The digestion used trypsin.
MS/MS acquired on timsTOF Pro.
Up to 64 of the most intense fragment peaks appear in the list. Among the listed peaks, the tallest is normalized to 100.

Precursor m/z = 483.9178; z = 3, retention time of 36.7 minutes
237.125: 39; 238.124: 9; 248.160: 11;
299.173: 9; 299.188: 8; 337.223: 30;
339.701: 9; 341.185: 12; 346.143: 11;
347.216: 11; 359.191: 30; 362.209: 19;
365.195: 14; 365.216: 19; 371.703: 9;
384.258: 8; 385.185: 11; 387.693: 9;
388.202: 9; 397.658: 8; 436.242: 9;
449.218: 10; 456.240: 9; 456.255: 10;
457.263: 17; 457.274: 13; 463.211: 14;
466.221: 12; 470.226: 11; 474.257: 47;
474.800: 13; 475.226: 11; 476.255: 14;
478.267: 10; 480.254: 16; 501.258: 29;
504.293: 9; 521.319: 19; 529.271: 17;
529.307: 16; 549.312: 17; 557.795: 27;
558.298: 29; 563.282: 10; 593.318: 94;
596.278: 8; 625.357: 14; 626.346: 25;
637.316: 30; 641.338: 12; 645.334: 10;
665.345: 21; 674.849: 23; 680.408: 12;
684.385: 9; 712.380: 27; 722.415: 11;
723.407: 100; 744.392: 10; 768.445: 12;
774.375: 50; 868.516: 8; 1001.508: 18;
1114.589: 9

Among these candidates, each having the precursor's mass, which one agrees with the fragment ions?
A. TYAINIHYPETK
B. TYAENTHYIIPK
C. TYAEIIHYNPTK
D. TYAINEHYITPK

Option A. Ion matches (b and y): 12 for A, 4 for B, 5 for C and 7 for D.

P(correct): 99%
Identified fragments: a2 237.125, y2 248.160, AIN internal 299.173, y3-H2O 359.191, NIH internal 365.195, y6^2 387.693, y4-H2O 456.240, y4 474.257, y8^2 501.258, y9^2 557.795, y9^2 iso1 558.298, b5 563.282, y10^2 593.318, y5 637.316, y11^2 674.849, y6 774.375, y8 1001.508, y9 1114.589